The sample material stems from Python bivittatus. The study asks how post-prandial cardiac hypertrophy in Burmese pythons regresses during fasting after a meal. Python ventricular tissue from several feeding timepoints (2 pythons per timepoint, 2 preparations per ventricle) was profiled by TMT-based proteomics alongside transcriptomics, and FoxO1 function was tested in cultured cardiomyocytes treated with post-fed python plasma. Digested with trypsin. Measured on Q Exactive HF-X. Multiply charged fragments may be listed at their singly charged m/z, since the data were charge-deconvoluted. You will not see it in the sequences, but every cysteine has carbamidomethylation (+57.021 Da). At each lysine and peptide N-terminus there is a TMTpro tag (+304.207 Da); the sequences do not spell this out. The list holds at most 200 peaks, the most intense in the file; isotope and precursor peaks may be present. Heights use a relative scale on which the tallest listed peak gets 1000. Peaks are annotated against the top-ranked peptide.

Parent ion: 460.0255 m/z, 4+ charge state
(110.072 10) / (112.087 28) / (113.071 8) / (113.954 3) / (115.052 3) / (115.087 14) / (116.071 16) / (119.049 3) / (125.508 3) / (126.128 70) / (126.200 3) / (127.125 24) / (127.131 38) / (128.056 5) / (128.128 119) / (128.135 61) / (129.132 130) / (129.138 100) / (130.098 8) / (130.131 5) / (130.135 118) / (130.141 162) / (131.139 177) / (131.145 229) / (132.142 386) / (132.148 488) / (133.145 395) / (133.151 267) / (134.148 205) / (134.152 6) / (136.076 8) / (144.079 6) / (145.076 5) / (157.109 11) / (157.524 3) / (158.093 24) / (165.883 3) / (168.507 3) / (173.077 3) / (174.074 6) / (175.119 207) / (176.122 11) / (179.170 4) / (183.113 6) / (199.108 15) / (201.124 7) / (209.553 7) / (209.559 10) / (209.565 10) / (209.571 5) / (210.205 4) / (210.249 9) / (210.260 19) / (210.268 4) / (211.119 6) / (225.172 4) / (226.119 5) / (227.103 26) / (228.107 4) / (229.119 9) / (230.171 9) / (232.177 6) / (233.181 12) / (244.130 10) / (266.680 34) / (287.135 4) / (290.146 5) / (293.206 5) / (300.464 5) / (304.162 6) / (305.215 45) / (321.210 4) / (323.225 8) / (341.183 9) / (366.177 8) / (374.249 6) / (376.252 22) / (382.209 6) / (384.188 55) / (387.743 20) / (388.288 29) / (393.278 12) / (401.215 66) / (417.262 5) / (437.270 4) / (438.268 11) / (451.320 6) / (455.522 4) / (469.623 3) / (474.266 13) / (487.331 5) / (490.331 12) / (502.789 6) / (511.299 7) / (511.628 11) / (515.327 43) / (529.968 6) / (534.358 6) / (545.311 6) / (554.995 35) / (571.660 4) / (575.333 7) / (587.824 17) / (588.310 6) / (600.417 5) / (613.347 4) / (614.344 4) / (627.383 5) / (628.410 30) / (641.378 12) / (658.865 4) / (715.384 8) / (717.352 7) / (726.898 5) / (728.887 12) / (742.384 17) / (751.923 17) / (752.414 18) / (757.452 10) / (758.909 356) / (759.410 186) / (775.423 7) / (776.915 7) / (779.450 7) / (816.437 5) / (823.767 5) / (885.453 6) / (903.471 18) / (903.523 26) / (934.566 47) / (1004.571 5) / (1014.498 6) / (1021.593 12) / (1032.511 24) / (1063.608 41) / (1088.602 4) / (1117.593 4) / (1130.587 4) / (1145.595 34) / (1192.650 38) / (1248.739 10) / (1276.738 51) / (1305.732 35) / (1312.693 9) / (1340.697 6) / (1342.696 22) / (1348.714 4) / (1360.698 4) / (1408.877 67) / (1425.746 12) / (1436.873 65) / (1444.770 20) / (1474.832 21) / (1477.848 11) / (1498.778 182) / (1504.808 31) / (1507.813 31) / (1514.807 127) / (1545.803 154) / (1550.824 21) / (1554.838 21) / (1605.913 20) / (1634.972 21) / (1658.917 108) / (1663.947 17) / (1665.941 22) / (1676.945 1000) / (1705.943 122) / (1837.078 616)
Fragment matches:
| m/z | ion |
|---|---|
| 1837.078 | precursor |
| 132.148 | reporter ion |
| 133.145 | reporter ion |
| 132.142 | reporter ion |
| 133.151 | reporter ion |
| 131.145 | reporter ion |
| 175.119 | y(1) |
| 134.148 | reporter ion |
| 131.139 | reporter ion |
| 130.141 | reporter ion |
| 129.132 | reporter ion |
| 128.128 | reporter ion |
| 130.135 | reporter ion |
| 129.138 | reporter ion |
| 126.128 | reporter ion |
| 1408.877 | a(7) |
| 401.215 | y(3) |
| 1436.873 | b(7) |
| 128.135 | reporter ion |
| 384.188 | y(3)-NH3 |
| 934.566 | y(5) |
| 305.215 | tag ion |
| 515.327 | b(2)-NH3 |
| 1063.608 | y(6) |
| 127.131 | reporter ion |
| 1192.650 | y(7) |
| 554.995 | b(9)³⁺ |
| 1305.732 | y(8) |
| 266.680 | b(2)²⁺ |
| 628.410 | b(3)-NH3 |
| 112.087 | imm. R-NH3 |
| 903.523 | b(5) |
| 158.093 | y(1)-NH3 |
| 127.125 | reporter ion |
| 376.252 | b(1) |
| 387.743 | b(4)²⁺ |
| 587.824 | y(7)-H2O²⁺ |
| 176.122 | y(1) M+1 |
| 157.109 | y(1)-H2O |
| 757.452 | b(4)-NH3 |
| 323.225 | b(3)²⁺ |
| 502.789 | b(6)²⁺ |
| 588.310 | y(7)-NH3²⁺ |
| 304.162 | y(2) |
| 134.152 | reporter ion |
| 1004.571 | b(6) |
| 417.262 | y(4)²⁺ |
| 130.131 | reporter ion |
| 287.135 | y(2)-NH3 |
| 455.522 | precursor-H2O⁴⁺ |
Ranked matches:
#1 ARLEETKPER: high
Modified residues: only the fixed ones
Elemental formula: C67[13C]14H139N19[15N]4O24
Bond coverage: 9 of 9